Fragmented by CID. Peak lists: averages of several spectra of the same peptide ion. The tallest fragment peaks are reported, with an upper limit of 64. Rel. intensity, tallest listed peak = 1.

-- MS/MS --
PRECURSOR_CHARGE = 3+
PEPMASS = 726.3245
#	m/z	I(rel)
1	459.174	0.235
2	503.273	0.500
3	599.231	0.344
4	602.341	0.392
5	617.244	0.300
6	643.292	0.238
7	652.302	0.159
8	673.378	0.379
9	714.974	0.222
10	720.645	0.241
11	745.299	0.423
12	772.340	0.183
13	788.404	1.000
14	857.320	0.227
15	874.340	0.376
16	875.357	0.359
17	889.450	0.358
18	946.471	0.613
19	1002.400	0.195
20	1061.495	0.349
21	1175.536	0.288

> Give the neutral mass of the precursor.
Computed: 2175.952 Da. Method: (m/z − 1.00728) × 3.

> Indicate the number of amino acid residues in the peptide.
Peptide length = 20 residues.

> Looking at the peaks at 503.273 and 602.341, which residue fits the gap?
The peaks are 99.068 apart, matching valine (V) with residue mass 99.068.

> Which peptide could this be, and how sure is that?
TNQDGTQEQNDGTDAVDIQK, 99%

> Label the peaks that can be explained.
503.273: y4 | 602.341: y5 | 673.378: y6 | 788.404: y7 | 889.450: y8 | 946.471: y9 | 1061.495: y10 | 1175.536: y11 | 652.302: y12(2+) | 459.174: b4 | 617.244: b6 | 745.299: b7 | 874.340: b8 | 1002.400: b9 | 643.292: y12-H2O(2+) | 772.340: y14-NH3(2+) | 599.231: b6-H2O | 857.320: b8-NH3 | 720.645: prec-NH3(3+) | 875.357: b8 13C

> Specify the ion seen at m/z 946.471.
Ion: y9. m/z: 946.471. Corresponds to the last 9 residues (GTDAVDIQK), charge 1+.

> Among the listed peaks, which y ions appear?
y4, y5, y6, y7, y8, y9, y10, y11 and y12.